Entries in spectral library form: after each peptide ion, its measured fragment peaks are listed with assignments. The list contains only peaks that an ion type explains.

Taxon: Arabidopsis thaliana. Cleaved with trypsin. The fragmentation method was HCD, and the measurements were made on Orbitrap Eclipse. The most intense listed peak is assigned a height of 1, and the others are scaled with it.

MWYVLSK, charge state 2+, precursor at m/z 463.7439
Peak: 84.080, Intensity: 0.18 = imm(K-NH3);
Peak: 86.096, Intensity: 0.26 = imm(L/I);
Peak: 104.052, Intensity: 0.97 = imm(M);
Peak: 129.102, Intensity: 0.21 = y1-H2O;
Peak: 130.086, Intensity: 0.09 = y1-NH3;
Peak: 136.075, Intensity: 0.26 = imm(Y);
Peak: 147.113, Intensity: 0.17 = y1;
Peak: 159.091, Intensity: 0.23 = imm(W);
Peak: 216.134, Intensity: 0.10 = y2-H2O;
Peak: 234.145, Intensity: 0.59 = y2;
Peak: 235.144, Intensity: 0.19 = int. YV-CO;
Peak: 263.139, Intensity: 0.33 = int. YV;
Peak: 290.132, Intensity: 1.00 = a2;
Peak: 318.126, Intensity: 0.26 = b2;
Peak: 322.155, Intensity: 0.11 = int. WY-CO;
Peak: 329.219, Intensity: 0.06 = y3-H2O;
Peak: 347.228, Intensity: 0.61 = y3;
Peak: 350.150, Intensity: 0.25 = int. WY;
Peak: 376.226, Intensity: 0.11 = int. YVL;
Peak: 389.714, Intensity: 0.08 = y6-NH3²⁺;
Peak: 446.298, Intensity: 0.26 = y4;
Peak: 449.218, Intensity: 0.20 = int. WYV;
Peak: 609.360, Intensity: 0.72 = y5;
Peak: 795.438, Intensity: 0.35 = y6
Estimated confidence: 99%

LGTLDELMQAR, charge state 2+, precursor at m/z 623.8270
Peak: 112.087, Intensity: 0.07 = imm(R-NH3);
Peak: 171.113, Intensity: 0.15 = b2;
Peak: 175.118, Intensity: 0.29 = y1;
Peak: 246.153, Intensity: 0.09 = y2;
Peak: 254.149, Intensity: 0.26 = b3-H2O;
Peak: 272.161, Intensity: 0.12 = b3;
Peak: 374.214, Intensity: 0.23 = y3;
Peak: 505.256, Intensity: 0.26 = y4;
Peak: 618.340, Intensity: 0.25 = y5;
Peak: 747.380, Intensity: 0.43 = y6;
Peak: 862.406, Intensity: 1.00 = y7;
Peak: 975.485, Intensity: 0.21 = y8;
Peak: 1133.563, Intensity: 0.20 = y10
Estimated confidence: 99%

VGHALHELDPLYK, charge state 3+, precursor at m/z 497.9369
Peak: 102.055, Intensity: 0.08 = imm(E);
Peak: 110.071, Intensity: 0.23 = imm(H);
Peak: 129.102, Intensity: 0.28 = a2;
Peak: 130.086, Intensity: 0.17 = y1-NH3;
Peak: 136.075, Intensity: 0.56 = imm(Y);
Peak: 147.112, Intensity: 0.41 = y1;
Peak: 183.149, Intensity: 0.12 = int. PL-CO;
Peak: 195.088, Intensity: 0.17 = int. GH;
Peak: 211.143, Intensity: 0.16 = int. PL;
Peak: 266.124, Intensity: 0.13 = int. GHA;
Peak: 308.172, Intensity: 0.31 = b6²⁺;
Peak: 310.176, Intensity: 0.61 = y2;
Peak: 372.693, Intensity: 0.19 = b7²⁺;
Peak: 374.204, Intensity: 0.10 = int. PLY;
Peak: 445.907, Intensity: 0.12 = y11³⁺;
Peak: 464.911, Intensity: 0.18 = y12³⁺;
Peak: 465.246, Intensity: 0.25 = y12³⁺ M+1;
Peak: 477.742, Intensity: 0.11 = b9-H2O²⁺;
Peak: 478.275, Intensity: 0.11 = b5;
Peak: 486.747, Intensity: 0.51 = b9²⁺;
Peak: 507.761, Intensity: 0.14 = y8²⁺;
Peak: 520.312, Intensity: 1.00 = y4;
Peak: 535.280, Intensity: 0.12 = b10²⁺;
Peak: 615.334, Intensity: 0.18 = b6;
Peak: 635.338, Intensity: 0.17 = y5;
Peak: 696.864, Intensity: 0.24 = y12²⁺;
Peak: 748.419, Intensity: 0.15 = y6;
Peak: 877.460, Intensity: 0.12 = y7;
Peak: 972.480, Intensity: 0.20 = b9
Estimated confidence: 99%

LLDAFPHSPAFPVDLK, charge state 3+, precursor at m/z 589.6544
Peak: 110.071, Intensity: 0.12 = imm(H);
Peak: 120.080, Intensity: 0.25 = imm(F);
Peak: 129.102, Intensity: 0.09 = y1-H2O;
Peak: 130.085, Intensity: 0.05 = y1-NH3;
Peak: 147.112, Intensity: 0.12 = y1;
Peak: 199.180, Intensity: 1.00 = a2;
Peak: 201.123, Intensity: 0.06 = int. LD-CO;
Peak: 207.123, Intensity: 0.09 = int. PH-CO;
Peak: 225.098, Intensity: 0.06 = int. HS;
Peak: 227.175, Intensity: 0.27 = b2;
Peak: 229.118, Intensity: 0.10 = int. LD;
Peak: 235.119, Intensity: 0.38 = int. PH;
Peak: 260.196, Intensity: 0.37 = y2;
Peak: 312.154, Intensity: 0.21 = int. PVD;
Peak: 322.151, Intensity: 0.10 = int. PHS;
Peak: 334.140, Intensity: 0.09 = int. DAF;
Peak: 375.221, Intensity: 0.11 = y3;
Peak: 555.801, Intensity: 0.08 = y10²⁺;
Peak: 571.345, Intensity: 0.34 = y5;
Peak: 595.327, Intensity: 0.16 = y11-H2O²⁺;
Peak: 595.823, Intensity: 0.16 = y11-H2O²⁺ M+1;
Peak: 604.327, Intensity: 0.33 = y11²⁺;
Peak: 761.892, Intensity: 0.09 = y14-H2O²⁺;
Peak: 770.892, Intensity: 0.34 = y14²⁺;
Peak: 886.500, Intensity: 0.41 = y8;
Peak: 973.531, Intensity: 0.37 = y9;
Peak: 1110.596, Intensity: 0.09 = y10;
Peak: 1111.603, Intensity: 0.11 = y10 M+1;
Peak: 1207.653, Intensity: 0.18 = y11
Estimated confidence: 99%

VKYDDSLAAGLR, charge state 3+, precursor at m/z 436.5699
Peak: 136.075, Intensity: 0.12 = imm(Y);
Peak: 175.118, Intensity: 0.41 = y1;
Peak: 288.199, Intensity: 0.14 = y2;
Peak: 345.224, Intensity: 0.36 = y3;
Peak: 416.261, Intensity: 0.69 = y4;
Peak: 487.298, Intensity: 1.00 = y5;
Peak: 708.321, Intensity: 0.19 = b6;
Peak: 874.424, Intensity: 0.15 = b8-H2O
Estimated confidence: 99%

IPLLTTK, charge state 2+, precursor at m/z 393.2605
Peak: 86.096, Intensity: 1.00 = imm(L/I);
Peak: 129.102, Intensity: 0.17 = y1-H2O;
Peak: 147.112, Intensity: 0.18 = y1;
Peak: 183.149, Intensity: 0.43 = a2;
Peak: 211.144, Intensity: 0.31 = b2;
Peak: 248.159, Intensity: 0.12 = y2;
Peak: 324.223, Intensity: 0.11 = b3;
Peak: 336.718, Intensity: 0.61 = y6²⁺;
Peak: 349.208, Intensity: 0.24 = y3;
Peak: 462.292, Intensity: 0.29 = y4;
Peak: 575.376, Intensity: 0.30 = y5;
Peak: 672.431, Intensity: 0.43 = y6
Estimated confidence: 99%